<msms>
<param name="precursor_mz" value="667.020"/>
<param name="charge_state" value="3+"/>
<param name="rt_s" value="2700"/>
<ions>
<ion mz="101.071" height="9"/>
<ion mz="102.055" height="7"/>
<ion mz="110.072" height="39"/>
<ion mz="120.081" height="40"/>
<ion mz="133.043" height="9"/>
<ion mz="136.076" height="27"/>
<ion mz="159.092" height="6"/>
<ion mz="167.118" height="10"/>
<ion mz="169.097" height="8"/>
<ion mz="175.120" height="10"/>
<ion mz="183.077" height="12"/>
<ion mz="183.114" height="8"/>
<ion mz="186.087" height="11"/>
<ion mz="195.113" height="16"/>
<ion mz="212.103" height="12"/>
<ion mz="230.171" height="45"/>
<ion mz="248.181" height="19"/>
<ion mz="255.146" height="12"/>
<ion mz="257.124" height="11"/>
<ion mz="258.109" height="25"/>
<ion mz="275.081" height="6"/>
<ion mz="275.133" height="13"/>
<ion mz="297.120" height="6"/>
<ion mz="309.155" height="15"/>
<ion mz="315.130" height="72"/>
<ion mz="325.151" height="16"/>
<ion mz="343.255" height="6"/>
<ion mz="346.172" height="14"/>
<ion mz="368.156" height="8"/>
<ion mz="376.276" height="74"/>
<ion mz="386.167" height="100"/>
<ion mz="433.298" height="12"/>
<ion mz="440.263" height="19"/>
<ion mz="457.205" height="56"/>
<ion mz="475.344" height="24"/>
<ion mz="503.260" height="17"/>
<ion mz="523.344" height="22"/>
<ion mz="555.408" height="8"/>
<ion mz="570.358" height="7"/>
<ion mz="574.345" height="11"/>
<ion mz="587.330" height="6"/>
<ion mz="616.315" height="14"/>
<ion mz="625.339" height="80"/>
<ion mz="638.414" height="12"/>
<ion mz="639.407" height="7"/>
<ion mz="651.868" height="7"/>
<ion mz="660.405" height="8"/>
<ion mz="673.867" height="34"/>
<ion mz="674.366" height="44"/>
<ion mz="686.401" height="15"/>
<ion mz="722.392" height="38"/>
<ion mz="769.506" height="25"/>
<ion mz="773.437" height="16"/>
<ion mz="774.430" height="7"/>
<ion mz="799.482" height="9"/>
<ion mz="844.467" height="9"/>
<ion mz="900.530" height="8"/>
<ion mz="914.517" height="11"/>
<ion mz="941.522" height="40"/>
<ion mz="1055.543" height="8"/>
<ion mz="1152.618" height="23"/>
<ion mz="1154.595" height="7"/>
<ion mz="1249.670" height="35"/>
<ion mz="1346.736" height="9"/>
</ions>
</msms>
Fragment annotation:
y1+ 175.12
y4+ 440.26
y5+ 587.33
y6+ 674.37
y7+ 773.44
y8+ 844.47
y9+ 941.52
y11+ 1152.62
y12+ 1249.67
y12++ 625.34
y13+ 1346.74
y13++ 673.87
y14++ 722.39
b3+ 258.11
b4+ 315.13
b5+ 386.17
b6+ 457.21
y2-NH3+ 255.15
b2-H2O+ 183.08
b4-H2O+ 297.12
b5-H2O+ 368.16
a1+ 102.06
internal-PP-CO 167.12
internal-PA 169.10
internal-AGG 186.09
internal-PP 195.11
internal-PN 212.10
internal-AGGA 257.12
internal-PPN 309.16
internal-PPPPN 503.26
immonium F 120.08
Match: (+42.01)-SAGGAAVPPPPNPAVSFPAPR
Confidence in the match: 99%
PTMs: acetylation on the N-terminus; Molecular formula: C91H139N25O26; Theoretical neutral mass: 1998.0323 Da; Explained intensity: 61%; Backbone bonds with an ion: 15 of 20; Neutral mass: 1998.038 Da

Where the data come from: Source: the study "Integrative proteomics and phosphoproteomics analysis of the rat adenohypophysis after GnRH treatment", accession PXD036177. Source species: Rattus norvegicus. The sample: material: adenohypophysis; multiplexed conditions: negative control and GnRH (gonadorelin) treated. The sample was digested using trypsin. Setup: Q Exactive HF, HCD.